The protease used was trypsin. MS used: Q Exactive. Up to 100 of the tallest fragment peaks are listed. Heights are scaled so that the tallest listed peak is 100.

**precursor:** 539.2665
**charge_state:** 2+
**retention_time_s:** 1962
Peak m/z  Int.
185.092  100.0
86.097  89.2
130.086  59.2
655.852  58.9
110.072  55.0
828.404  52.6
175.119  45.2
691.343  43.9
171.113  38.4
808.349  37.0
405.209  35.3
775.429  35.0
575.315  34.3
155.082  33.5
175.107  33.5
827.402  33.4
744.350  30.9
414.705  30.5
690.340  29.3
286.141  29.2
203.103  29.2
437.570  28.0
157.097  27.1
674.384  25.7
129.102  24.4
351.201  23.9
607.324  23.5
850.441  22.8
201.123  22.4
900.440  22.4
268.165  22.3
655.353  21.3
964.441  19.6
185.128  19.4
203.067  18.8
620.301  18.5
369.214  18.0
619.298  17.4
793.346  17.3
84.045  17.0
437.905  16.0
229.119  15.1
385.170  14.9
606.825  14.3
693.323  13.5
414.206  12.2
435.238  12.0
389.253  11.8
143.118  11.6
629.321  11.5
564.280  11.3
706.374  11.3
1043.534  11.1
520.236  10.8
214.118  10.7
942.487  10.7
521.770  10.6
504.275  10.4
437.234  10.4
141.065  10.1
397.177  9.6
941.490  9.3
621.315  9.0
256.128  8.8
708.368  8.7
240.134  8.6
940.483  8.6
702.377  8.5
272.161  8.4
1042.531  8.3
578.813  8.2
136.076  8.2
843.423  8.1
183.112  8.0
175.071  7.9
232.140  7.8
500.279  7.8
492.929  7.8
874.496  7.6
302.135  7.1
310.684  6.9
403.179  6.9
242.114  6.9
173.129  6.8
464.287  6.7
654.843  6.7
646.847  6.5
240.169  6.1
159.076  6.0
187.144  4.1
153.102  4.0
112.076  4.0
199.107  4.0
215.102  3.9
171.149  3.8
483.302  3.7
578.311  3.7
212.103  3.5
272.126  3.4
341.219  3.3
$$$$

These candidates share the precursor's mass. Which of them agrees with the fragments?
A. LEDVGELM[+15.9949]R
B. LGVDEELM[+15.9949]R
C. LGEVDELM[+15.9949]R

Choice B, LGVDEELM[+15.9949]R. The b and y ion matches total 4 for A, 7 for B and 5 for C.

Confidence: firm, 99%
Ions assigned:
84.045 immonium E-18
86.097 immonium L/I
143.118 a2
153.102 b2-18
171.113 b2
175.119 y1
435.238 y3
500.279 y4-64
564.280 y4
629.321 y5-64
693.323 y5
744.350 y6-64
808.349 y6
843.423 y7-64
900.440 y8-64
964.441 y8
Probably mixed in: SDVTVADTLR, charge 2, m/z 538.78; its peaks: b2 203.067, b3 302.135, y3 389.253, b4 403.179, y4 504.275, y5 575.315, y6 674.384, y7 775.429, y8 874.496